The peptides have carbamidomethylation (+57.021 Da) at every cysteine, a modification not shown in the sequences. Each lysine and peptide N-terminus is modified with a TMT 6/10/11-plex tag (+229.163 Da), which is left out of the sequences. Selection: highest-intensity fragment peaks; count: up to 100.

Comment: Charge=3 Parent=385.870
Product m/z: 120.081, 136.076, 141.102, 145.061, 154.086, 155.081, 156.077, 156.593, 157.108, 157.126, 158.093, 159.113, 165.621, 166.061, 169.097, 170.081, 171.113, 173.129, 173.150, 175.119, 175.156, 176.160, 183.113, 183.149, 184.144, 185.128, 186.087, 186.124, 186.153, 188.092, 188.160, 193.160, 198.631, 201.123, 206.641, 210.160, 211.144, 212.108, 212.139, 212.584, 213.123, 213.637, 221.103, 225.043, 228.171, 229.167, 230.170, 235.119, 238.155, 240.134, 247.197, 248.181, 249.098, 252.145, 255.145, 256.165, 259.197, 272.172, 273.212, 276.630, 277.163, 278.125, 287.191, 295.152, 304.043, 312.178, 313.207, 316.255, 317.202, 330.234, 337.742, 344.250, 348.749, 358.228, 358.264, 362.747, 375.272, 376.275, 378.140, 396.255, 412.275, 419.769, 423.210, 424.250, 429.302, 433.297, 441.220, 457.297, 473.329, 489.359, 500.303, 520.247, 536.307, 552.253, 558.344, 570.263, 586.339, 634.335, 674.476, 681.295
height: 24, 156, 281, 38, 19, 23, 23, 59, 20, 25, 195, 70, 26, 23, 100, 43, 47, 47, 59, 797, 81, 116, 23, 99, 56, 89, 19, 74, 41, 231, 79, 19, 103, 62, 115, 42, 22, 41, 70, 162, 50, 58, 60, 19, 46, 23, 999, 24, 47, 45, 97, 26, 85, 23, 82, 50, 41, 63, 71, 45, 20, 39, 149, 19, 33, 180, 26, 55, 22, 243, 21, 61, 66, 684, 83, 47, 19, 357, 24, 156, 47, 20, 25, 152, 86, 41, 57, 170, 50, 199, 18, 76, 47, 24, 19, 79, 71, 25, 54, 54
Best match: QVEEEHR (very strong, 98%)
Molecular formula: C45[13C]4H79N14[15N]O17
Calculated mass: 1154.5883 Da
Share of listed intensity explained: 42%
Protein: Golgi integral membrane protein 4 (Golim4, Q8BXA1)
Neutral mass: 1154.588 Da
Order not shown by the fragments: none
Fragment matches:
- tag ion, 230.170
- y1, 175.119
- b1, 358.228
- a1, 330.234
- y1-NH3, 158.093
- y2, 312.178
- b2, 457.297
- a2, 429.302
- y4, 570.263
- b3, 586.339
- y2²⁺, 156.593
- y3, 441.220
- y5-H2O, 681.295
- y4-H2O²⁺, 276.630
- y3-H2O²⁺, 212.108
- y3-H2O, 423.210
- y4-H2O, 552.253
- y1-H2O, 157.108
- y2-NH3, 295.152
- a3, 558.344

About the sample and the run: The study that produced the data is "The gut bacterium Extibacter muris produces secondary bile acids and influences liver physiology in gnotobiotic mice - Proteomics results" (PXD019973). The sample was obtained from Mus musculus. Sample details: material: liver. Proteolysis was carried out with trypsin. Spectrometer: Q Exactive HF.